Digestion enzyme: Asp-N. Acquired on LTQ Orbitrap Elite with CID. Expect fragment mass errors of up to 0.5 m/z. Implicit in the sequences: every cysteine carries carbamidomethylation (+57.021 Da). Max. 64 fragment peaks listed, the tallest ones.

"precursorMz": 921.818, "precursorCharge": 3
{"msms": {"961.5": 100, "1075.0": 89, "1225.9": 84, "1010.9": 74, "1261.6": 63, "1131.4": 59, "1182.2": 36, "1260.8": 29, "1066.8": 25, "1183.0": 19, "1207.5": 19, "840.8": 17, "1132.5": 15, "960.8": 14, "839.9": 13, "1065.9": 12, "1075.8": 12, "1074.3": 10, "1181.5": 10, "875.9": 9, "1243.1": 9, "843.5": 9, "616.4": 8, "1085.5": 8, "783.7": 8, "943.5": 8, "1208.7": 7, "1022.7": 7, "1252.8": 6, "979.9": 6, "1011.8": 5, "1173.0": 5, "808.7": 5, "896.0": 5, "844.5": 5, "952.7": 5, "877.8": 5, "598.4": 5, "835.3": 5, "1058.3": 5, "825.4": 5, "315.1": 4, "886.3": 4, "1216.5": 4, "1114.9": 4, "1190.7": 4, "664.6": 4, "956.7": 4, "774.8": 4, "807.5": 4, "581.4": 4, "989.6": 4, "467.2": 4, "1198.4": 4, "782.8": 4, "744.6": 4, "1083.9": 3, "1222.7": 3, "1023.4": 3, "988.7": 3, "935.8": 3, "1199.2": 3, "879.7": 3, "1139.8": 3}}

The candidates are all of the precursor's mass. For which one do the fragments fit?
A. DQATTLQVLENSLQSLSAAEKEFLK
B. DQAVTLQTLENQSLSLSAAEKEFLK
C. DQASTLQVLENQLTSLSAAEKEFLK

DQASTLQVLENQLTSLSAAEKEFLK, listed as C.

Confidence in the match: confident, 99%
Explained peaks: y17++ = 961.5 | y19++ = 1075.0 | y18++ = 1010.9 | y20++ = 1131.4 | y23++ = 1260.8 | y23+++ = 840.8 | y15++ = 839.9 | y19-H2O++ or y19-NH3++ = 1065.9 | b11-H2O or y21++ = 1181.5 | b8 = 843.5 | b6 = 616.4 | b10 = 1085.5 | y9 = 1022.7 | b23++ = 1252.8 | b8 13C = 844.5 | b6-H2O = 598.4 | b8-H2O = 825.4 | b3 = 315.1 | b9 = 956.7 | y11 = 1222.7